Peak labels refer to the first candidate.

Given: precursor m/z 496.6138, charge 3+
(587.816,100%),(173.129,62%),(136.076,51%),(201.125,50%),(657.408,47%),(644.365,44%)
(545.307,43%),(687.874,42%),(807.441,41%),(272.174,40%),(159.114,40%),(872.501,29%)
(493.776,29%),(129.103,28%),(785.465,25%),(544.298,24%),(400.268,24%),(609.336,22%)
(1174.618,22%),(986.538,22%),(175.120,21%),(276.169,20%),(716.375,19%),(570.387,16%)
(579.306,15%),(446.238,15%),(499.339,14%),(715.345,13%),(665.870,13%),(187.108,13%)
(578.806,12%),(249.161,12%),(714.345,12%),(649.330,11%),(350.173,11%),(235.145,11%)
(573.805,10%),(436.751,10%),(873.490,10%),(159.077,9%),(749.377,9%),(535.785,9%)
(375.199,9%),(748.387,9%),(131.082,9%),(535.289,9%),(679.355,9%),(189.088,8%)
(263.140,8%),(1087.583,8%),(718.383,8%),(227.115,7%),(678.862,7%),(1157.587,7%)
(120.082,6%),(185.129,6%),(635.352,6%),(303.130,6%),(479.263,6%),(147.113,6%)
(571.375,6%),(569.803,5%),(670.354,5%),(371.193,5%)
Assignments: internal-SA-CO (131.082); internal-SA (159.077); a2 (173.129); y1 (175.120); internal-ST (189.088); b2 (201.125); y2 (272.174); internal-STN (303.130); y3 (400.268); y8++ (436.751); y9++ (493.776); y4 (499.339); y10-H2O++ (535.289); y10-NH3++ (535.785); y10++ (544.298); y11-H2O++ (578.806); y11-NH3++ (579.306); y11++ (587.816); y12-H2O++ (635.352); y12++ (644.365); y6 (657.408); y13-H2O++ (678.862); y13-NH3++ (679.355); y13++ (687.874); y7 (785.465); y8 (872.501); y9 (986.538); y10 (1087.583); y11-NH3 (1157.587); y11 (1174.618)
Proposed sequence: ISISTNSQSAVKPR
Estimated confidence: 99%
Modified residues: none; Theoretical neutral mass: 1486.8104 Da; Precursor error: +6.2 ppm; Explained intensity: 59%; Bond coverage: 12 of 13; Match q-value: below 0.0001; Precursor neutral mass: 1486.820 Da; Residues the ladder does not order: S9-A10

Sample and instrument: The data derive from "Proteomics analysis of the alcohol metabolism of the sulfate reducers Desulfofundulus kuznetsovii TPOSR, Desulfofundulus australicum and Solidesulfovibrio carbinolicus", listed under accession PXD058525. Conditions of this sample: material: cells; genotype: wild type; treatment: electron donor: methanol; dose: 20 mM; medium: sulfate basal medium with cobalt and vitamin B12; time: mid-exponential phase. Cleavage enzyme: trypsin. Fragmentation by HCD; spectra measured on Orbitrap Exploris 480.